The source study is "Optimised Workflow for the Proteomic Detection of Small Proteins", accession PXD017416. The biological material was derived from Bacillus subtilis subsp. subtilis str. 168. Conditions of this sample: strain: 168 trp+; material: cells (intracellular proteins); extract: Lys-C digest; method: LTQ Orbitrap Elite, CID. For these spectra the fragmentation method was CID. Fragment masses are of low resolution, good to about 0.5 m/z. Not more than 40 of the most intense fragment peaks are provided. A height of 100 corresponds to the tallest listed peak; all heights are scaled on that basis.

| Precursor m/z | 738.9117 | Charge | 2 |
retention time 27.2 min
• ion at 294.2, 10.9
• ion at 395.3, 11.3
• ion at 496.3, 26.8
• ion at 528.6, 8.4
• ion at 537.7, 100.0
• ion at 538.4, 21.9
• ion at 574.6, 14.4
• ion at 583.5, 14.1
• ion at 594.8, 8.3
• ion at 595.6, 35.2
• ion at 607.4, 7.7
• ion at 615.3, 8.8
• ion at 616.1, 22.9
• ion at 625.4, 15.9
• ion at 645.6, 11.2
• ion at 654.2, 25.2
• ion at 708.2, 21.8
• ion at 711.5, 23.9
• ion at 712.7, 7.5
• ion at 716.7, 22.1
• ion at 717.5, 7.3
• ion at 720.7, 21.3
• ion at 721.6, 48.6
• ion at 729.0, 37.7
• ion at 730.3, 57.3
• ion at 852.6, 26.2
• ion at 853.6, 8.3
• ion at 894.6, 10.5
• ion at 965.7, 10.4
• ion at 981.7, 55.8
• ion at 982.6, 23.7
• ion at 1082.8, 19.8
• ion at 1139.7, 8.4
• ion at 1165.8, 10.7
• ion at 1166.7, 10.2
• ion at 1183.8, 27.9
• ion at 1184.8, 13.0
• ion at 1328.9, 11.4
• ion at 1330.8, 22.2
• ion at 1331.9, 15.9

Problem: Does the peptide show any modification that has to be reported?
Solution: No.

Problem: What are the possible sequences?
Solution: GIGGARAGVLETTFK
Probability correct: 0.99

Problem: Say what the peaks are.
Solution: y2 294.2; y3 395.3; y4 496.3; b7 or b13-18^2+ 583.5; y5-18 607.4; y5 625.4; y13^2+ 654.2; a9 711.5; precursor-18^2+ 730.3; b10 852.6; b10 isotope 853.6; y8 894.6; y9 965.7; b11 981.7; b11 isotope 982.6; b12 1082.8; b13-18 1165.8; b13 1183.8; b13 isotope 1184.8; b14 1330.8; b14 isotope 1331.9